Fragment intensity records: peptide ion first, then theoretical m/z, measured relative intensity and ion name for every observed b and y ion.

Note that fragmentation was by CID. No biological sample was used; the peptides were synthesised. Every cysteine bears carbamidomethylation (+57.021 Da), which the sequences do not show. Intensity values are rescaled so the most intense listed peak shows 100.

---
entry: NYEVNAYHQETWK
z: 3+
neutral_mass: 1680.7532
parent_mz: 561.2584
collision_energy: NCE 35
Mz: [278.114,282.145,333.192,346.174,407.156,414.704,434.240,496.217,496.235,506.225,531.754,563.282,588.775,620.267,624.768,638.309,675.291,691.305,691.341,702.831,768.331,784.362,828.400,854.368,991.427,991.463,1062.500,1176.543,1275.612]
intensity: [10,1,1,1,4,1,1,2,2,1,2,1,6,1,1,16,1,1,1,100,1,6,1,1,1,1,1,1,1]
annotation: ["b2","y4 2+","y2","y5 2+","b3","y6 2+","y3","b8 2+","y7 2+","b4","y8 2+","y4","y9 2+","b5","b10 2+","y10 2+","b11 2+","b6","y5","y11 2+","b12 2+","y12 2+","y6","b7","b8","y7","y8","y9","y10"]

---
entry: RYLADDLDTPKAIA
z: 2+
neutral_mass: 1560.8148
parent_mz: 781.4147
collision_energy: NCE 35
Mz: [274.176,320.172,358.203,402.271,424.219,433.256,472.258,499.324,504.293,532.256,565.290,580.783,600.372,619.320,621.832,644.830,680.349,703.364,715.398,734.347,736.891,828.483,847.431,943.509,962.458,1058.536,1063.505,1129.573,1160.558,1242.658,1288.653,1359.690,1405.721]
intensity: [1,1,1,3,1,3,1,12,3,2,1,2,18,18,1,6,100,1,4,23,94,9,12,9,58,1,84,1,2,1,7,1,1]
annotation: ["y3","b2","y7 2+","y4","b7 2+","b3","y9 2+","y5","b4","b9 2+","y11 2+","b10 2+","y6","b5","y12 2+","b11 2+","b12 2+","y13 2+","y7","b6","b13 2+","y8","b7","y9","b8","y10","b9","y11","b10","y12","b11","b12","y13"]

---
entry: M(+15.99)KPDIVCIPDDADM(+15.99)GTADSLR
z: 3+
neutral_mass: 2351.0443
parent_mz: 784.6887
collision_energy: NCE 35
Mz: [276.138,281.153,288.203,301.154,350.689,360.188,373.190,375.235,430.704,433.705,487.246,488.217,490.262,491.219,526.737,561.299,584.251,593.286,601.301,641.764,650.799,662.347,686.318,690.291,700.370,719.368,743.831,746.833,817.349,826.848,845.860,860.400,866.404,876.382,896.384,931.902,932.924,973.485,981.431,989.416,990.438,1032.932,1038.964,1052.468,1070.537,1089.474,1103.012,1167.495,1185.564,1282.522,1300.591,1371.628,1379.574,1486.655,1492.658,1652.689]
intensity: [1,1,2,1,1,1,2,4,8,1,6,2,6,4,1,6,2,2,5,1,4,4,6,100,9,12,5,8,5,4,3,11,6,5,4,2,3,43,10,7,3,1,8,6,1,4,1,3,2,2,1,2,22,1,1,1]
annotation: ["b2","y5 2+","y2","b5 2+","b6 2+","y7 2+","b3","y3","b7 2+","y8 2+","b8 2+","b4","y4","y9 2+","y10 2+","y5","y11 2+","b10 2+","b5","y12 2+","b11 2+","y6","b12 2+","y13 2+","b6","y7","b13 2+","y14 2+","b14 2+","y15 2+","b15 2+","b7","y8","y16 2+","b16 2+","b17 2+","y17 2+","b8","y9","b18 2+","y18 2+","b19 2+","y19 2+","y10","b9","b20 2+","y20 2+","y11","b10","y12","b11","b12","y13","b13","y14","y15"]

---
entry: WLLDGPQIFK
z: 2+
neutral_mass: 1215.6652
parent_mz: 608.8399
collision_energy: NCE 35
Mz: [294.181,300.171,407.265,413.255,459.258,515.800,528.282,535.324,585.303,632.377,682.356,689.398,804.425,810.414,917.509,923.499,1030.593,1070.567]
intensity: [13,34,4,10,1,1,15,1,3,9,1,28,39,2,100,8,5,4]
annotation: ["y2","b2","y3","b3","y8 2+","y9 2+","b4","y4","b5","y5","b6","y6","y7","b7","y8","b8","y9","b9"]

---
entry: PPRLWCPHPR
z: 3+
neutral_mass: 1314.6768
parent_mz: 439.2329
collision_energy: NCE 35
Mz: [175.119,176.111,195.113,205.119,232.653,253.645,272.172,325.692,333.661,351.214,405.708,409.231,426.700,454.234,464.298,483.242,506.283,522.763,561.293,571.290,609.819,650.377,666.314,810.408,852.393,965.477]
intensity: [4,1,1,2,1,9,14,4,2,2,30,8,2,2,2,1,48,12,5,4,100,4,4,1,1,1]
annotation: ["y1","b3 2+","b2","y3 2+","b4 2+","y4 2+","y2","b5 2+","y5 2+","b3","b6 2+","y3","y6 2+","b7 2+","b4","y7 2+","y4","b8 2+","y8 2+","b9 2+","y9 2+","b5","y5","b6","y6","y7"]

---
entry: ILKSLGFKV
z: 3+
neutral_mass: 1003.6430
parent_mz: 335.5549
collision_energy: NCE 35
Mz: [118.086,178.139,197.128,221.655,225.639,227.175,246.181,278.197,282.181,306.708,325.697,355.270,380.242,389.745,393.250,442.302,446.287,450.271,555.386,563.355,612.408,650.387,759.476,778.482]
intensity: [1,1,1,1,2,6,1,3,1,1,1,1,1,35,2,1,100,9,1,1,1,3,1,1]
annotation: ["y1","b3 2+","y3 2+","b4 2+","y4 2+","b2","y2","b5 2+","y5 2+","b6 2+","y6 2+","b3","b7 2+","y7 2+","y3","b4","y8 2+","y4","b5","y5","b6","y6","b7","y7"]